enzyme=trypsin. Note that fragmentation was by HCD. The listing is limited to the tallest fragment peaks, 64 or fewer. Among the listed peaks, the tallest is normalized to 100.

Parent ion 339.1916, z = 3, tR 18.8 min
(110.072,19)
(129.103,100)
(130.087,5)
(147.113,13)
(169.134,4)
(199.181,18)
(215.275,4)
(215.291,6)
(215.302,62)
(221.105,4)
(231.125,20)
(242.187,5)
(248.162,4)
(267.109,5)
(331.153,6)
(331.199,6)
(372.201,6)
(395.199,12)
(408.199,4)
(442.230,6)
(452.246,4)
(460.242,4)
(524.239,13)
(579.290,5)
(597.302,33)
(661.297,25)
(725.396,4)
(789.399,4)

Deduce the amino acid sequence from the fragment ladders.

Charge 3+ and m/z 339.1916 put the neutral mass of the precursor at 1014.553 Da.

Stepping through the y ions from the C-terminus, beginning from water plus a proton (19.018):
y1 147.113: +128.095 = K
y2 248.162: +101.049 = T
y3 395.199: +147.037 = M(+15.99)
y4 524.239: +129.040 = E
y5 661.297: +137.058 = H
y6 789.399: +128.102 = K
Intact peptide (MH+) less the final y ion: 226.16 = perhaps L/I + L/I

These steps get as far as (226.16 Da)KHEM[+15.9949]TK, leaving the gaps open.

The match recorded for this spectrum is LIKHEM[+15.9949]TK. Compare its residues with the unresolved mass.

LI accounts for the 226.16 gap (calc. 226.168).
Peptide mass: 1014.553 Da (calculated).

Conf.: confident
Annotated peaks:
110.072	H immonium
129.103	y1-H2O
130.087	y1-NH3
147.113	y1
169.134	b3-H2O²⁺
199.181	a2
221.105	y5³⁺
248.162	y2
331.153	y5²⁺
331.199	y3-CH4SO
395.199	y3
460.242	y4-CH4SO
524.239	y4
597.302	y5-CH4SO
661.297	y5
725.396	y6-CH4SO
789.399	y6